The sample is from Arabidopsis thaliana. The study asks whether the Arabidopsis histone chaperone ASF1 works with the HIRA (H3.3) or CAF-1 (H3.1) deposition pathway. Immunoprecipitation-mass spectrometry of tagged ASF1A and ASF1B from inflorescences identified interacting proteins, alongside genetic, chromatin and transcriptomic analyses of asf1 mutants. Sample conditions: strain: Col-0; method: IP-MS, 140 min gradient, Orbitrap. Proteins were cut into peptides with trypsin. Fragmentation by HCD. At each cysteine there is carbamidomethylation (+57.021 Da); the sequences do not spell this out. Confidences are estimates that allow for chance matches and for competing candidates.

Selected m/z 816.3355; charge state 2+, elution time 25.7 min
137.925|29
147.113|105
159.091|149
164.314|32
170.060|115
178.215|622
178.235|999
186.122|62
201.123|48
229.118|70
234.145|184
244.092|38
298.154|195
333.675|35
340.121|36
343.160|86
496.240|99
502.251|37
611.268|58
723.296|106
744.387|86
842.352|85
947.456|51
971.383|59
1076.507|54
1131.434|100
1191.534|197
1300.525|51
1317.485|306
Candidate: WKGECESGSDFDSK
Estimated confidence: 0.99
Modifications: only the fixed ones; Molecular formula: C68H98N18O27S; Monoisotopic mass: 1630.6570 Da; Mass error: -0.3 ppm; Intensity explained: 34%; Bonds covered: 8 of 13
Peak labels:
  147.113 y1+
  159.091 Imm-W
  234.145 y2+
  298.154 b2-NH3+
  496.240 y4+
  611.268 y5+
  723.296 y13++
  842.352 y8+
  1131.434 y10+
  1317.485 y12+